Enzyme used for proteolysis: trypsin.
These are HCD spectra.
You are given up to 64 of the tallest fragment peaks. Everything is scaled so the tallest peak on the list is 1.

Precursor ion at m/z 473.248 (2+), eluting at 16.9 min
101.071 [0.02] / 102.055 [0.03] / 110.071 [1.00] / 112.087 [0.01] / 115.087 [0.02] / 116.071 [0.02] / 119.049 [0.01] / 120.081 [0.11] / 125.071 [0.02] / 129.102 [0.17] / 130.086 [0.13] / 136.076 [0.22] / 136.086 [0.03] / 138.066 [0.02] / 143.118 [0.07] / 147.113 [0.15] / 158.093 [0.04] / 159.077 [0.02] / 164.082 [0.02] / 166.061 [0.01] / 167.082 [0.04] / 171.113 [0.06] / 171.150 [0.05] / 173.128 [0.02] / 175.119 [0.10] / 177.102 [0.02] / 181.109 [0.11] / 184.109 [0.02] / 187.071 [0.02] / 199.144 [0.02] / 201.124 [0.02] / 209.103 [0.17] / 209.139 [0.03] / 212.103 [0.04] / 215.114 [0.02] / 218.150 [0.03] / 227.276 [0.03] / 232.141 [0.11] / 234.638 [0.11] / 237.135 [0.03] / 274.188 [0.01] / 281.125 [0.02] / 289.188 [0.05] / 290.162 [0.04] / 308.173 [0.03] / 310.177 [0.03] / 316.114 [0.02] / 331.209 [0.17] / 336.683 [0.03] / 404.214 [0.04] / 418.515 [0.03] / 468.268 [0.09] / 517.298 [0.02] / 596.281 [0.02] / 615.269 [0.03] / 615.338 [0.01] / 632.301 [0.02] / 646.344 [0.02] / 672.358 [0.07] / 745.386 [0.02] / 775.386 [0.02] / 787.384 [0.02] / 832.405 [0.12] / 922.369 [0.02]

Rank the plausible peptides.
LGEELDAAK
Reliability: very strong

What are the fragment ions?
147.113 [y1]; 218.150 [y2]; 289.188 [y3]; 404.214 [y4]; 517.298 [y5]; 646.344 [y6]; 775.386 [y7]; 832.405 [y8]; 171.113 [b2]; 129.102 [y1-H2O]; 130.086 [y1-NH3]; 201.124 [y2-NH3]; 143.118 [a2]; 102.055 [immonium E]

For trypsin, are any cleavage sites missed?
Missed sites: 0.

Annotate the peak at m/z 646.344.
The annotation at m/z 646.344 is y6, which stands for the last 6 residues (ELDAAK), charge 1+.